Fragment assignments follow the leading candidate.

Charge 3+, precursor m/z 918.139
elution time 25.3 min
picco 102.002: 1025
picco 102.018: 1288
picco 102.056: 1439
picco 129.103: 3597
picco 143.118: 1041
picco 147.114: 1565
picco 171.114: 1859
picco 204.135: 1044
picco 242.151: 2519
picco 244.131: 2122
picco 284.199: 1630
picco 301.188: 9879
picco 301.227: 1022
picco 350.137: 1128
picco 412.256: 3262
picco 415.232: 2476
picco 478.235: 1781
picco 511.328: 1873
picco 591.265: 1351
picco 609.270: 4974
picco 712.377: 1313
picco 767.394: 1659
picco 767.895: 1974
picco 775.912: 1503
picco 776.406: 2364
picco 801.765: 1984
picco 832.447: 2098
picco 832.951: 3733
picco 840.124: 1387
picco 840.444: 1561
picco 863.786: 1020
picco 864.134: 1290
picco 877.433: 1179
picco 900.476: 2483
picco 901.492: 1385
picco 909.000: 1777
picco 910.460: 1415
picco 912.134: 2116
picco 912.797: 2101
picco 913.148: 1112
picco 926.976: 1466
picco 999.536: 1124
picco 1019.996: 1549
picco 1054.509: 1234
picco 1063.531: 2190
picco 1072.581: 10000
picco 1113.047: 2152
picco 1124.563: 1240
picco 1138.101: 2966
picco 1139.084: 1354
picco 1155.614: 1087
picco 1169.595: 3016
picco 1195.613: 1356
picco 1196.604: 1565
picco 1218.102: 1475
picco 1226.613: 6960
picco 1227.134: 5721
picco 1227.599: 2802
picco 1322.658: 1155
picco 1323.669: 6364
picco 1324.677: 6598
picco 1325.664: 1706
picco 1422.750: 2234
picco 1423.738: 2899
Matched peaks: 147.114 is y1+; 204.135 is y2+; 301.188 is y3+; 415.232 is y4+; 900.476 is y9+; 999.536 is y10+; 910.460 is y17++; 1072.581 is y20++; 1138.101 is y21++; 801.765 is y22+++; 863.786 is y24+++; 350.137 is b3+; 478.235 is b4+; 609.270 is b5+; 877.433 is b15++; 926.976 is b16++; 1019.996 is b18++; 1063.531 is b19++; 1113.047 is b20++; 1169.595 is b21++; 1226.613 is b22++; 129.103 is y1-H2O+; 591.265 is b5-H2O+; 1054.509 is b19-H2O++; 1218.102 is b22-NH3++; 912.134 is prec-H2O+++; 244.131 is internal DK; 102.056 is Imm-E
Top candidate: YADKMPVKGDRDYTLVGESVLNPGK (confidence 99%)
Calculated monoisotopic mass: 2751.3902 Da | Explained intensity: 50% | Backbone bonds with an ion: 14 of 24 | Source protein: CRISPR-associated protein TM1802 (Cas_TM1802) (SAMN02745219_03415, A0A1M6MEN3) | Protein positions: 192-216 | Measured neutral mass: 2751.395 Da | Order taken from the database: A2-D3, P6-K8, G9-L15, G17-E18

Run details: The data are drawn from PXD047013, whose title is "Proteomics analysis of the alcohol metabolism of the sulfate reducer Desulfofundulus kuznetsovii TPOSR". Origin (species): Desulfofundulus sp. TPOSR. Sample conditions: strain: TPOSR (DSM 110707); genome: GCF_011393055.1; material: cells; treatment: lactate (20 mM) as electron donor; time: mid-exponential phase. Protease used: trypsin. The instrument in this experiment was Orbitrap Exploris 480; ions were fragmented by HCD.